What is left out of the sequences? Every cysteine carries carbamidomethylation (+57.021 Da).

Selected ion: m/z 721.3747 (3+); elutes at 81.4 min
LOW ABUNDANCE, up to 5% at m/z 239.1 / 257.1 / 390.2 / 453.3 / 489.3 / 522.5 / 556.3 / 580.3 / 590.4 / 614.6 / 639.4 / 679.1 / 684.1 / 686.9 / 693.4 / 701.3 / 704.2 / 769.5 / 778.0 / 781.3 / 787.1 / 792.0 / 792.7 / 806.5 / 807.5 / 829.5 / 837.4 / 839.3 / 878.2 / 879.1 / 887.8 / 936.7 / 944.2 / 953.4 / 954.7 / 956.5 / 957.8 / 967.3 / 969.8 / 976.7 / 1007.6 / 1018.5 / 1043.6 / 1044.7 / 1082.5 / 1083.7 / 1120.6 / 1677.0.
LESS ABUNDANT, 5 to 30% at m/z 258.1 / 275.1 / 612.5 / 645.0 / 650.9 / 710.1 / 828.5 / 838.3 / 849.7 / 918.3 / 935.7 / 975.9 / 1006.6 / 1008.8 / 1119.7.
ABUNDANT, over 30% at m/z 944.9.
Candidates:
1. LVDHDIIEALSQTHTVDQK (near certain)
Mods: none | Backbone bonds with an ion: 16 of 18 | Protein match: ATP-dependent 6-phosphofructokinase (pfkA, A0A7W0BXP1) | Residues: 291-309 | Taxon: Thermaerobacillus caldiproteolyticus | Observed mass: 2161.102 Da | Residues whose order the peaks leave open: L1-V2, T13-H14
Annotation: 944.9 b17++, 975.9 y17++, 935.7 b17-H2O++ or b8, 275.1 y2, 650.9 y17+++, 849.7 y15++, 258.1 y2-NH3, 1008.8 b18++, 1006.6 b9, 828.5 y7, 918.3 y16++, 1119.7 b10, 257.1 y2-H2O, 806.5 b7, 1043.6 y9, 787.1 b14++, 693.4 b6, 878.2 b16-H2O++, 590.4 y5, 1007.6 b9 isotope, 829.5 y7 isotope, 390.2 y3, 580.3 b5, 837.4 b15++, 489.3 y4, 792.0 y14++, 1044.7 y9 isotope, 679.1 y12++, 614.6 y11++, 807.5 b7 isotope, 956.5 y8, 1120.6 b10 isotope

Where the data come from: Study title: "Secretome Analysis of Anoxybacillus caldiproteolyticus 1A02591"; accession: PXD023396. Biological source: Thermaerobacillus caldiproteolyticus. Culture supernatant after 12 h at 55°C in casein medium; proteins precipitated with TCA/acetone, denatured in guanidine-HCl, reduced, alkylated, trypsin digested, ZipTip C18 desalted; LC-MS/MS on LTQ Orbitrap Elite. Conditions of this sample: strain: 1A02591; material: culture supernatant (secretome); medium: casein medium (0.3% casein, 0.2% yeast extract, artificial seawater, pH 7.5); time: 12 h growth at 55°C; extract: TCA/acetone precipitated proteins, trypsin digest; genome: JAEILW000000000. enzyme=trypsin. Note that the data were acquired on LTQ Orbitrap Elite with CID fragmentation. Fragment masses are of low resolution, good to about 0.5 m/z.